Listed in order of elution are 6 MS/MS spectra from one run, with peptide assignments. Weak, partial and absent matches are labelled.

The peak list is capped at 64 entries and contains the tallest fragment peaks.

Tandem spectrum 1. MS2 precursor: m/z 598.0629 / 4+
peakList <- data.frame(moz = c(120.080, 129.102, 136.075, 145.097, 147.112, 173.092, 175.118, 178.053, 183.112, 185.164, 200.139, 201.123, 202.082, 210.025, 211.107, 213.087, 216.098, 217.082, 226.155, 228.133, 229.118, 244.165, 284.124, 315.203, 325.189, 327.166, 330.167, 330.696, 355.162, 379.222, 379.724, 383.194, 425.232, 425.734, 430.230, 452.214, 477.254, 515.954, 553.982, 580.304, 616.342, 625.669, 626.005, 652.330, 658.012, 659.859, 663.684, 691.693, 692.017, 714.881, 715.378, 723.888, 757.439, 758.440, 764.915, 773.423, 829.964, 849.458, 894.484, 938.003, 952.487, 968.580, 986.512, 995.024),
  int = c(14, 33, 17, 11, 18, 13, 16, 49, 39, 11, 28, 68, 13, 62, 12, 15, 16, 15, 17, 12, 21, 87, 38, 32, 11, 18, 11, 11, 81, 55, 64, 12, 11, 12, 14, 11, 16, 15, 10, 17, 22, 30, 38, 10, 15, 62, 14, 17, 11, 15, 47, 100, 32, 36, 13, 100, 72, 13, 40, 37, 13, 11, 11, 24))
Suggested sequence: EVATNSELVQSGKSE(cam)ISELRR
How sure: 40%
Other possibilities: EVATNSELVQSGK(cam)SEISELRR - 15%; EVATNSELVQSGKSEISE(cam)LRR - 15%; something else - 30%
The peaks do not settle the modification site.
Measured neutral mass: 2388.222 Da
Annotation (best match):
ion	m/z
int AT-CO	145.097
int AT	173.092
y1	175.118
int VQ-CO	200.139
a2	201.123
int NS	202.082
b2-H2O	211.107
int TN	216.098
int SE	217.082
int VQ	228.133
b2	229.118
int SEL	330.167
y5++	330.696
b4-H2O	383.194
y13+++	515.954
y10++	616.342
y16+++	625.669
y16+++ isotope	626.005
y11++	659.859
y17+++	663.684
y12-H2O++	714.881
y12-NH3++	715.378
y12++	723.888
y13-NH3++	764.915
y13++	773.423
y14++	829.964
y15++	894.484
y16++	938.003
y17-NH3++	986.512
y17++	995.024

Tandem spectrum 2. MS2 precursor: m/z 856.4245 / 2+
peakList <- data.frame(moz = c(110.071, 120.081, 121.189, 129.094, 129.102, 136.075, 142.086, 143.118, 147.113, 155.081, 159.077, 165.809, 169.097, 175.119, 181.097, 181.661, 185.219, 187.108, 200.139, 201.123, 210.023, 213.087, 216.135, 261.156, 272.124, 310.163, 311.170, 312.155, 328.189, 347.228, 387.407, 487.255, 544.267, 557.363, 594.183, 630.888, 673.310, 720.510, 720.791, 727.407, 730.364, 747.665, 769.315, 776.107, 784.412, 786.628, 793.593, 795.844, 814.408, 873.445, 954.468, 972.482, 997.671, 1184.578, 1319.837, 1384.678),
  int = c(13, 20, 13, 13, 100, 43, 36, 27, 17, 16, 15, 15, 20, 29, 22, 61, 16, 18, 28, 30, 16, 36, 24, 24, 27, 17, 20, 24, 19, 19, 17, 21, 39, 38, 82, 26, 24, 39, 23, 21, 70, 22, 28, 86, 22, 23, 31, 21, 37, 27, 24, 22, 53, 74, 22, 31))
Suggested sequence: VDIEAPDVSIEGPE(cam)GK
How sure: 55%
Other possibilities: something else - 45%
Measured neutral mass: 1710.834 Da
Annotation:
ion	m/z
y1-H2O	129.102
y1	147.113
a2	187.108
b3	328.189
y4	487.255
y5	544.267
y6	673.310
y8	873.445
y9	972.482
y11	1184.578
y13	1384.678

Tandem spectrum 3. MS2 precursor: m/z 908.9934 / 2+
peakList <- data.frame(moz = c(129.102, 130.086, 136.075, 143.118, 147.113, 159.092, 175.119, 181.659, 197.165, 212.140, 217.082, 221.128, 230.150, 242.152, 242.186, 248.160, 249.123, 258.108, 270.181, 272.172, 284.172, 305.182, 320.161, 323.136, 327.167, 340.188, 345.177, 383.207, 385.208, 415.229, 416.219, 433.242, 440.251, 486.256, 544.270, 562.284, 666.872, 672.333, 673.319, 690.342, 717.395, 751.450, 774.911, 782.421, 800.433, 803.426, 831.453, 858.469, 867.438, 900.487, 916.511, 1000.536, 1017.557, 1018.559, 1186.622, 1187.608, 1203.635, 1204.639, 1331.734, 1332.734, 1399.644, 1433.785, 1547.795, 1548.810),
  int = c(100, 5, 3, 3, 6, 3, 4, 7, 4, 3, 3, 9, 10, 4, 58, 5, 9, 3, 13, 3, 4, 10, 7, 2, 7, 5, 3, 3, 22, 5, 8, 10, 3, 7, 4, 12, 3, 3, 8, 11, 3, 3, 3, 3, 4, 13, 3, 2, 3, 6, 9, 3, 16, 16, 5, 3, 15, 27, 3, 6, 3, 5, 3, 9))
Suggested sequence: (cam)-VLDTKWTLLQEQGTK
How sure: 75%
Other possibilities: something else - 25%
Measured neutral mass: 1815.972 Da
Annotation:
ion	m/z
a1	129.102
y1-NH3	130.086
y1	147.113
immonium W	159.092
int DT	217.082
y2-H2O	230.150
int LQ	242.152
a2	242.186
y2	248.160
int QE	258.108
b2	270.181
y3	305.182
int DTK-H2O	327.167
int DTK	345.177
b3	385.208
y4-H2O	415.229
y4-NH3	416.219
y4	433.242
b4	486.256
y5-H2O	544.270
y5	562.284
y6-H2O	672.333
y6-NH3	673.319
y6	690.342
b6-H2O	782.421
b6	800.433
y7	803.426
precursor-NH3++	900.487
y8	916.511
y9-NH3	1000.536
y9	1017.557
y9 isotope	1018.559
y10	1203.635
y11	1331.734
y13	1547.795

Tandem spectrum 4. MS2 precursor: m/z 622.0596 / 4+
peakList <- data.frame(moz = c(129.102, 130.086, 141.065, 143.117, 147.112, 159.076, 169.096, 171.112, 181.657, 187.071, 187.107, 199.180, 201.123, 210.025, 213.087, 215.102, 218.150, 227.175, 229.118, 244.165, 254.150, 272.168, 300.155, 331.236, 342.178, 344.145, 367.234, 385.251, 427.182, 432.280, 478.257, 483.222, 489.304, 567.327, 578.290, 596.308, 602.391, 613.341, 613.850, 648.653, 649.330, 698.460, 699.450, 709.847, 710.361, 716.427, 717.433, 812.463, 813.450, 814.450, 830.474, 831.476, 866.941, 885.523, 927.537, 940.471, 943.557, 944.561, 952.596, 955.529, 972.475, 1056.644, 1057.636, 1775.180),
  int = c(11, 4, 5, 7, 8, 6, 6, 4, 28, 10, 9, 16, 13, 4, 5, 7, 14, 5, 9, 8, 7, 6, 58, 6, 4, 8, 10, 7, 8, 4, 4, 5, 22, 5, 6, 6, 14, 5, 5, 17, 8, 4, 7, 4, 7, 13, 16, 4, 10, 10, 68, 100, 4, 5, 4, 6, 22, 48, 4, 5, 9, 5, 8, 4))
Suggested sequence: VDIDVPDVDVH(cam)GPDWHLKM(ox)PK
How sure: 20%
Other possibilities: VDIDVPDVDVHGPD(cam)WHLKM(ox)PK - 15%; something else - 65%
The peaks do not settle the modification site.
Measured neutral mass: 2484.209 Da
Annotation (best match):
ion	m/z
y1-H2O	129.102
y1-NH3	130.086
y1	147.112
a2	187.107
b2	215.102
y2	244.165
y7++	478.257
y16+++	648.653
y11++	709.847
y16-CH4SO++	940.471
y7	955.529
y16++	972.475

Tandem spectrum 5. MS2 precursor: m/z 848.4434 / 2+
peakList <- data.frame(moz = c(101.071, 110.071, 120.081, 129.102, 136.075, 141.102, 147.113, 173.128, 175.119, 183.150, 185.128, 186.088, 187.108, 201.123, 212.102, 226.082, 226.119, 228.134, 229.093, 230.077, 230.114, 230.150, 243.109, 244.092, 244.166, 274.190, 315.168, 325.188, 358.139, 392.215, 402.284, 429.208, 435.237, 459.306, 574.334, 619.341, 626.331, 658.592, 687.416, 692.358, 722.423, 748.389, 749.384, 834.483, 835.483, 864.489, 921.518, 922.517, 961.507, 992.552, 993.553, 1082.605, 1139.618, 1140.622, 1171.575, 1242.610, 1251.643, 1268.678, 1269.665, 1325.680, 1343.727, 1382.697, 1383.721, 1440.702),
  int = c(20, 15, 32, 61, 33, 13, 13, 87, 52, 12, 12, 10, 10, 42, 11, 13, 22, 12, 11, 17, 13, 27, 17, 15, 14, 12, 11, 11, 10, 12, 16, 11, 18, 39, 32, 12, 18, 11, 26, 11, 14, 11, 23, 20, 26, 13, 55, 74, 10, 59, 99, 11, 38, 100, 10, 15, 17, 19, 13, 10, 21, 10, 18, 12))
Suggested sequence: SLNNQFASFID(cam)KVR
How sure: 50%
Other possibilities: SLNNQFASFIDK(cam)VR - 25%; something else - 25%
The peaks do not settle the modification site.
Measured neutral mass: 1694.872 Da
Annotation (best match):
ion	m/z
immonium Q	101.071
immonium F	120.081
a2	173.128
y1	175.119
b2	201.123
y2	274.190
b3	315.168
y3	402.284
b4	429.208
y4	574.334
y5	687.416
y12++	748.389
y6	834.483
y7	921.518
y8	992.552
y9	1139.618

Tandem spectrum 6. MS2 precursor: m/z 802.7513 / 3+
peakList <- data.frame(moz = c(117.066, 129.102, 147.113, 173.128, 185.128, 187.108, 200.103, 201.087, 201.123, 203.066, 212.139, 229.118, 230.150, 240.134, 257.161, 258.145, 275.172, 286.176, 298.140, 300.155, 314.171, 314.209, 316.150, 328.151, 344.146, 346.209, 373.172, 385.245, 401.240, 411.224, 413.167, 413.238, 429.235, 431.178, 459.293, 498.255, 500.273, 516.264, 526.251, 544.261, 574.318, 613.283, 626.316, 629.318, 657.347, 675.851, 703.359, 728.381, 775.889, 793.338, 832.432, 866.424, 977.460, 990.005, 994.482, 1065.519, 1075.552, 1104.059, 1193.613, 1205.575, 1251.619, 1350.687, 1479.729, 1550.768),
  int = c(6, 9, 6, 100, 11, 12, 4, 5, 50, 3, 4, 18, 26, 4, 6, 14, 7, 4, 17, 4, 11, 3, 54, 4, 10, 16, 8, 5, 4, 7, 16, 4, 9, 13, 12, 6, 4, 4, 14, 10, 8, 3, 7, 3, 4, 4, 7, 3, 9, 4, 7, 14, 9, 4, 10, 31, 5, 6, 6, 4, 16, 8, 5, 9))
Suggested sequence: SLDLDSIIAE(cam)VKAQYEDIAQK
How sure: 70%
Other possibilities: something else - 30%
Measured neutral mass: 2405.232 Da
Annotation:
ion	m/z
y1-H2O	129.102
y1	147.113
a2	173.128
int IA	185.128
int AQ	200.103
b2	201.123
int DS	203.066
int LD	229.118
y4++	230.150
y2-H2O	257.161
y2-NH3	258.145
y2	275.172
b3-H2O	298.140
int DIA	300.155
int SII	314.209
b3	316.150
int DLD	344.146
y3	346.209
int SIIA	385.245
a4	401.240
b4-H2O	411.224
b4	429.235
int DLDS	431.178
y4	459.293
a5	516.264
b5-H2O	526.251
b5	544.261
y5	574.318
b6-H2O	613.283
y6	703.359
y7	866.424
y8-NH3	977.460
y8	994.482
y9	1065.519
y10	1193.613

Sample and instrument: This sample is of Mus musculus origin. Sample conditions: material: keratinocytes; genotype: Cre-inducible TurboID-MAP3K1 transgenic. Proteins were cut into peptides with trypsin. How were the spectra acquired? On Orbitrap Eclipse, using HCD.